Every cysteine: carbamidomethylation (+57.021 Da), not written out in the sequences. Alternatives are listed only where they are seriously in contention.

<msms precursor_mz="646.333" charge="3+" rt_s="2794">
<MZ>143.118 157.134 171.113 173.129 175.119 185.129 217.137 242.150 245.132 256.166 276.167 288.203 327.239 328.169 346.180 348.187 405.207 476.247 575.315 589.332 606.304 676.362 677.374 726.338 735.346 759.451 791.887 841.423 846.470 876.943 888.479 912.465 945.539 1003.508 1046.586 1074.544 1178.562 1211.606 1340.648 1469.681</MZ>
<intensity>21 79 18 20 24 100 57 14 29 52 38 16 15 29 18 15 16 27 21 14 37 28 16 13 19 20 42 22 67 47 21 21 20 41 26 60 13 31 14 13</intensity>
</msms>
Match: LAAVIEEHADELGLAETR (0.90)
Theoretical neutral mass: 1935.9902 Da | Intensity explained: 67% | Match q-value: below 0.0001 | Protein's organism: Frankia alni
Ions assigned:
143.118,internal AV-CO
157.134,a2
171.113,internal AV
175.119,y1
185.129,b2
242.150,internal AAV
256.166,b3
276.167,y2
405.207,y3
476.247,y4
589.332,y5
606.304,y11 2+
726.338,y13-H2O 2+
735.346,y13 2+
791.887,y14 2+
841.423,y15 2+
876.943,y16 2+
888.479,y8
912.465,y17 2+
1003.508,y9
1074.544,y10
1178.562,b11
1211.606,y11
1340.648,y12
1469.681,y13

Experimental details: The sample was obtained from Frankia alni ACN14a. enzyme=trypsin. Measured on Q Exactive.